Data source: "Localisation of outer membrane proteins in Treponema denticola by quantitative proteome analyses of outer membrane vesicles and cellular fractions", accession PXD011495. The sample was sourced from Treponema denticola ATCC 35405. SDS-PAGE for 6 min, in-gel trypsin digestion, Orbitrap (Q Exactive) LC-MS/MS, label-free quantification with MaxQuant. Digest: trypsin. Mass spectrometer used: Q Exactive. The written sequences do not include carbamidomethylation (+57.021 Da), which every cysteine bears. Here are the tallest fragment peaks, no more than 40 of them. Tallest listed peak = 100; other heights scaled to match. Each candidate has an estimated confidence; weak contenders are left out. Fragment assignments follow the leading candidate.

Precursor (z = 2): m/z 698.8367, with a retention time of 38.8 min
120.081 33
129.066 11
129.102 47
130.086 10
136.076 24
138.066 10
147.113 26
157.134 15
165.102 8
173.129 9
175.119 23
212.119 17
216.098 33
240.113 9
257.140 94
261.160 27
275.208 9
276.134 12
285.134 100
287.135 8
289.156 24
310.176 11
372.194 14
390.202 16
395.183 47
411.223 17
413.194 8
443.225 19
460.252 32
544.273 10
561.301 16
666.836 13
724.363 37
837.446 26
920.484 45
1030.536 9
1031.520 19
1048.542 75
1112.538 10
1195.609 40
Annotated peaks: 285.134 = b2; 257.140 = a2; 1048.542 = y9-CH4SO; 395.183 = b3-H2O; 920.484 = y8-CH4SO; 1195.609 = y10-CH4SO; 724.363 = y6; 120.081 = immonium F; 460.252 = y4; 837.446 = y7; 136.076 = immonium Y; 175.119 = y1; 443.225 = y4-NH3; 561.301 = y5; 666.836 = parent-CH4SO++; 276.134 = internal FQ; 544.273 = y5-NH3; 1112.538 = y9; 413.194 = b3
Best candidate: HFQM[Oxidation]IYTPTSR
Chance of being right: 0.99
Mods: oxidation on M4
Chemical formula: C62H93N17O18S
Calculated monoisotopic mass: 1395.6605 Da
Matched intensity: 66%
Backbone bonds with an ion: 7 of 10
Taxon: Treponema denticola
Neutral mass: 1395.659 Da
Cleavage: one end was not made by the enzyme
Stretches of unproven order: H1-F2, P8-S10